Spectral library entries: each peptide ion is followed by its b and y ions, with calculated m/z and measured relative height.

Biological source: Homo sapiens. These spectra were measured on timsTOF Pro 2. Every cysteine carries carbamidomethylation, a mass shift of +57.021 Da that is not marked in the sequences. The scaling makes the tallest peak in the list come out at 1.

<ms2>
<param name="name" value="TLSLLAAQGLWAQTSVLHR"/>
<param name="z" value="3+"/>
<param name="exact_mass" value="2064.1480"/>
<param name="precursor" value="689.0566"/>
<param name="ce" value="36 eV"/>
<masses>215.1390 302.1711 312.1779 415.2551 425.2619 456.2565 524.3303 528.3392 549.2961 599.3763 605.8382 611.3624 634.3489 670.4134 698.3782 712.4100 733.8968 769.4153 798.4720 825.9573 840.4686 855.4935 882.4994 911.5057 926.0154 968.5775 982.5574 1097.5851 1210.6691 1267.6906 1395.7491 1466.7863</masses>
<heights>0.613 0.306 0.742 0.833 0.479 0.462 0.215 0.172 0.349 0.382 0.543 0.709 0.602 0.263 0.613 0.527 0.607 0.704 0.371 0.280 1.000 0.371 0.586 0.677 0.661 0.349 0.048 0.769 0.511 0.640 0.285 0.220</heights>
<ion>"b2+" "b3+" "y2+" "b4+" "y3+" "y8++" "y4+" "b5+" "y9++" "b6+" "y10++" "y5+" "y11++" "b7+" "y12++" "y6+" "y13++" "y14++" "b8+" "y15++" "y7+" "b9+" "y16++" "y8+" "y17++" "b10+" "y18++" "y9+" "y10+" "y11+" "y12+" "y13+"</ion>
</ms2>

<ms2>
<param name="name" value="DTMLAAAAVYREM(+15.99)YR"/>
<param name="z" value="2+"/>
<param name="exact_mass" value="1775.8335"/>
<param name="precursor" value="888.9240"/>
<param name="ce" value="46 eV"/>
<masses>461.2065 532.2436 603.2807 674.3178 1103.5303 1174.5674 1245.6045</masses>
<heights>0.880 0.923 0.624 0.427 0.786 1.000 0.513</heights>
<ion>"b4+" "b5+" "b6+" "b7+" "y8+" "y9+" "y10+"</ion>
</ms2>

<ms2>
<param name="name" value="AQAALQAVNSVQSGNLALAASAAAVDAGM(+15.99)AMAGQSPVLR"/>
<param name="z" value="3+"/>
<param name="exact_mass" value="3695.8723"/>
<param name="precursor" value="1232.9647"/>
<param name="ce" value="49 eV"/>
<masses>288.2030 342.1772 455.2613 484.3242 571.3562 583.3198 654.3569 699.4148 753.4254 756.4363 795.3923 827.4734 867.4683 909.9455 954.5003 958.5139 980.9826 1029.5510 1037.5247 1053.5687 1176.5864 1181.6273 1233.6078 1268.6593 1304.6449 1322.6627 1372.1969 1419.6719 1439.7238 1518.7404 1552.8077 1623.8450</masses>
<heights>0.274 0.348 0.522 1.000 0.659 0.430 0.370 0.330 0.248 0.589 0.237 0.352 0.374 0.363 0.178 0.107 0.233 0.441 0.292 0.130 0.167 0.193 0.033 0.078 0.211 0.404 0.204 0.226 0.122 0.300 0.148 0.122</heights>
<ion>"y2+" "b4+" "b5+" "y4+" "y5+" "b6+" "b7+" "y6+" "b8+" "y7+" "y16++" "y8+" "b9+" "y19++" "b10+" "y9+" "y21++" "y10+" "y22++" "b11+" "y11+" "b12+" "y12+" "b13+" "y13+" "y28++" "y29++" "y14+" "b15+" "y15+" "b16+" "b17+"</ion>
</ms2>

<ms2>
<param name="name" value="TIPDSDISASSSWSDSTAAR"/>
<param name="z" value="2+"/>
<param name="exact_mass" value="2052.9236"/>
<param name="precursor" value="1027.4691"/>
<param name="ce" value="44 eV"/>
<masses>246.1561 514.2507 620.2998 629.2777 707.3318 742.3618 829.3938 893.4112 980.4432 987.4630 1067.4752 1154.5072 1312.5764 1540.6874</masses>
<heights>0.097 0.914 0.925 0.796 0.807 0.667 0.764 0.344 1.000 0.742 0.946 0.602 0.903 0.097</heights>
<ion>"y2+" "b5+" "y6+" "b6+" "y7+" "b7+" "b8+" "y8+" "y9+" "b10+" "y10+" "y11+" "y13+" "y15+"</ion>
</ms2>

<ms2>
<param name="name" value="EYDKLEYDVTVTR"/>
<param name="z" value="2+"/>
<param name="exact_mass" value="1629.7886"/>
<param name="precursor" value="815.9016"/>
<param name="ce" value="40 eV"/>
<masses>575.3511 649.3192 690.3781 853.4414 982.4840 1095.5681 1155.5205 1223.6631 1338.6899 1456.6842</masses>
<heights>0.505 0.354 0.545 0.131 0.687 0.374 1.000 0.565 0.677 0.101</heights>
<ion>"y5+" "b5+" "y6+" "y7+" "y8+" "y9+" "b9+" "y10+" "y11+" "b12+"</ion>
</ms2>

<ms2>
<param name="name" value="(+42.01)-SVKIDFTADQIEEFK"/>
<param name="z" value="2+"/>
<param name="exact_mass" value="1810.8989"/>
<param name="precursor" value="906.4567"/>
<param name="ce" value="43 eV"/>
<masses>294.1812 357.2133 470.2973 665.3505 793.4091 833.4404 908.4360 1342.6161 1455.7002</masses>
<heights>1.000 0.164 0.269 0.134 0.231 0.373 0.463 0.500 0.448</heights>
<ion>"y2+" "b3+" "b4+" "y5+" "y6+" "b7+" "y7+" "y11+" "y12+"</ion>
</ms2>

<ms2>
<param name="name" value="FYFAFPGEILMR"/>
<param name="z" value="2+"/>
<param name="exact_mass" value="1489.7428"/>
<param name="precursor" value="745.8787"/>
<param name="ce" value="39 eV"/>
<masses>311.1390 419.2435 458.2074 529.2446 532.3276 661.3702 676.3130 718.3916 815.4444 962.5128 1033.5499 1180.6183</masses>
<heights>0.057 0.069 0.057 0.105 0.225 0.073 0.062 0.073 1.000 0.183 0.240 0.174</heights>
<ion>"b2+" "y3+" "b3+" "b4+" "y4+" "y5+" "b5+" "y6+" "y7+" "y8+" "y9+" "y10+"</ion>
</ms2>